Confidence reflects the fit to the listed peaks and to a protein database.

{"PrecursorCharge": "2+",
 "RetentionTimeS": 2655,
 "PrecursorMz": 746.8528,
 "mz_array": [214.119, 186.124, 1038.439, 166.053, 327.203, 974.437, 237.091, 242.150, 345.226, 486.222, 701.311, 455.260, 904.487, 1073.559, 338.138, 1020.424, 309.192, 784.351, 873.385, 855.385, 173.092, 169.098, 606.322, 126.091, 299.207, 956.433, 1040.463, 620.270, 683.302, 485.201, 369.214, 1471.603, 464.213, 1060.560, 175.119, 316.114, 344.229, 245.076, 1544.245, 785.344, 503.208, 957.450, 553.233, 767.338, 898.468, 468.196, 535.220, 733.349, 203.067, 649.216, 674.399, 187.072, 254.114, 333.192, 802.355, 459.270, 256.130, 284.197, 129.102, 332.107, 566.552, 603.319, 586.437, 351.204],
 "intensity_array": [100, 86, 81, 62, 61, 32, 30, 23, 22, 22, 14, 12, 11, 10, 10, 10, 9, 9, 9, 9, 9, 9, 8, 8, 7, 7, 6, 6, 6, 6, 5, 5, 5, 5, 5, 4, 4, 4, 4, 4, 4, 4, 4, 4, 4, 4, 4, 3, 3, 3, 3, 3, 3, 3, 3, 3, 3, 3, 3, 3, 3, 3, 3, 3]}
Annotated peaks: 166.053 is y1 +M[Oxidation], 237.091 is y2 +A, 338.138 is y3 +T, 553.233 is y5 +SQ, 1038.439 is y10, 214.119 is b2 +NV, 327.203 is b3 +L, 455.260 is b4 +Q, 173.092 is y2-CH4SO, 535.220 is y5-H2O, 974.437 is y10-CH4SO, 1020.424 is y10-H2O, 309.192 is b3-H2O, 186.124 is a2, 299.207 is a3, 203.067 is int DS, 242.150 is int LQ, 486.222 is int PSSVD
Ranked matches:
1. NVLQPSSVDSQTAM[Oxidation] | 99%
Chemical formula: C60H101N17O25S; Monoisotopic mass: 1491.6875 Da; Precursor neutral mass: 1491.691 Da; Cleavage: one end was not made by the enzyme; Order taken from the database: N1-V2, P5-D9, S10-Q11

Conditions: The study's record names Homo sapiens and Mus musculus. The peptides result from digestion with trypsin. Analysis was carried out on Q Exactive.